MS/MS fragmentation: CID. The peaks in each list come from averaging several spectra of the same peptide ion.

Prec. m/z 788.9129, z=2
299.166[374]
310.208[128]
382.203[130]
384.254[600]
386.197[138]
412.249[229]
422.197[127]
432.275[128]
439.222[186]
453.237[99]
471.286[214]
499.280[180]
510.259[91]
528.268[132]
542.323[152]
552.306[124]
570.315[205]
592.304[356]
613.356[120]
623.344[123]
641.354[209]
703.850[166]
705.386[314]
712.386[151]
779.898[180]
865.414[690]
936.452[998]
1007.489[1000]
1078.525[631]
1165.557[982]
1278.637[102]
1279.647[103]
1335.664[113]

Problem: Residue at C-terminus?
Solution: Lysine, symbol K.

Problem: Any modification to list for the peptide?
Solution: Yes - carbamidomethylation on C10 and carbamidomethylation on C12.

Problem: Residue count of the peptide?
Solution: The peptide is 16 residues long.

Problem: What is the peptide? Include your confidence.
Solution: GIAGLSAAAC[+57.0215]LC[+57.0215]TAIK
How sure: almost certain, 99%

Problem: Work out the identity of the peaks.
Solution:
m/z 1007.489: y9
m/z 936.452: y8
m/z 1165.557: y11
m/z 865.414: y7
m/z 1078.525: y10
m/z 384.254: a5
m/z 299.166: b4
m/z 592.304: y5
m/z 705.386: y6
m/z 412.249: b5
m/z 471.286: a6
m/z 641.354: b8
m/z 570.315: b7
m/z 779.898: prec-H2O²⁺
m/z 499.280: b6
m/z 703.850: y14²⁺
m/z 542.323: a7
m/z 712.386: b9
m/z 432.275: y4
m/z 552.306: b7-H2O
m/z 623.344: b8-H2O
m/z 613.356: a8
m/z 1335.664: y13
m/z 1279.647: y12 iso1
m/z 1278.637: y12

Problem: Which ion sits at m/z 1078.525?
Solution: Ion: y10. m/z: 1078.525. Corresponds to the last 10 residues (AAACLCTAIK), charge 1+.